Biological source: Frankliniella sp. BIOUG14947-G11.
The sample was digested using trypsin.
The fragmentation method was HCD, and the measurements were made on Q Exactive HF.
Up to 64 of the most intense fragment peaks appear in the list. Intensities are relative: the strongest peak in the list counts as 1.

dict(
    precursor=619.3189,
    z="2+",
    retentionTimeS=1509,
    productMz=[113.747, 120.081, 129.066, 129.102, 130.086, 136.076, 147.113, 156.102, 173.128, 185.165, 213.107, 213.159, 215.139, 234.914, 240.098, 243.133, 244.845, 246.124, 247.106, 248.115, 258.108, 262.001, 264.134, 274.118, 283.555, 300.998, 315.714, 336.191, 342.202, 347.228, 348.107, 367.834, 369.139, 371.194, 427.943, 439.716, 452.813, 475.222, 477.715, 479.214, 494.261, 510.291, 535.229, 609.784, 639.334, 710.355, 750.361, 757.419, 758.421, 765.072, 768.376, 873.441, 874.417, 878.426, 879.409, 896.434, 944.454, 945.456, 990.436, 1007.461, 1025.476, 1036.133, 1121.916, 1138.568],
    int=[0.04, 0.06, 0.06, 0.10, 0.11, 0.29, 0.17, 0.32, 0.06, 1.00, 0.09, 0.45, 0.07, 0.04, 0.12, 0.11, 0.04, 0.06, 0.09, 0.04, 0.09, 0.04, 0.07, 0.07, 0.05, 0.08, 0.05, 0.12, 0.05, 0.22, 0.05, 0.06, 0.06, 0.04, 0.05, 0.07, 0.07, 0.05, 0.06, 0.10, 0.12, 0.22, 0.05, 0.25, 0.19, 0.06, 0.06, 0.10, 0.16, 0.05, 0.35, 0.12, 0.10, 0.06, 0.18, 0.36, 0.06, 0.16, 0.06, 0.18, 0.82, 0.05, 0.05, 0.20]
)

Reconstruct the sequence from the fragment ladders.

With a charge of 2+, the precursor at m/z 619.3189 amounts to 1236.623 Da as a neutral molecule.

With water plus a proton (19.018) as the starting point, the y ladder from the C-terminus reads:
y1 147.113: +128.095 = K
y ion 347.228: +200.115 = tentatively L/I + S, or T + V, order unknown
y ion 510.291: +163.063 = Y
y ion 639.334: +129.043 = E
y ion 768.376: +129.042 = E
y ion 896.434: +128.058 = Q
y ion 1025.476: +129.042 = E
y ion 1138.568: +113.092 = L/I
MH+ minus the last y ion: 99.06 = V

b series | from N-terminus | start H+ (1.007):
b2 213.159: +212.152 = tentatively L/I + V, order unknown
b3 342.202: +129.043 = E

Together the steps give VLEQEEY<200.115>K, with each open stretch written as its mass. Leu and Ile weigh the same, so both are written L.

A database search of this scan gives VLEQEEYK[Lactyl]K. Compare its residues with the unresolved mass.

The gap of 200.115 is K[Lactyl], calculated 200.116.
Its calculated mass is 1236.624 Da, and the precursor gives 1236.623.

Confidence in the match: 90%
Explained peaks: 147.113 -> y1, 347.228 -> y2, 510.291 -> y3, 639.334 -> y4, 768.376 -> y5, 896.434 -> y6, 1025.476 -> y7, 1138.568 -> y8, 213.159 -> b2, 342.202 -> b3, 129.102 -> y1-H2O, 130.086 -> y1-NH3, 750.361 -> y5-H2O, 878.426 -> y6-H2O, 879.409 -> y6-NH3, 439.716 -> y6-H2O(2+), 1007.461 -> y7-H2O, 185.165 -> a2, 215.139 -> LE-CO internal, 240.098 -> EQ-H2O internal, 243.133 -> LE internal, 258.108 -> EQ internal, 371.194 -> LEQ internal, 136.076 -> immonium Y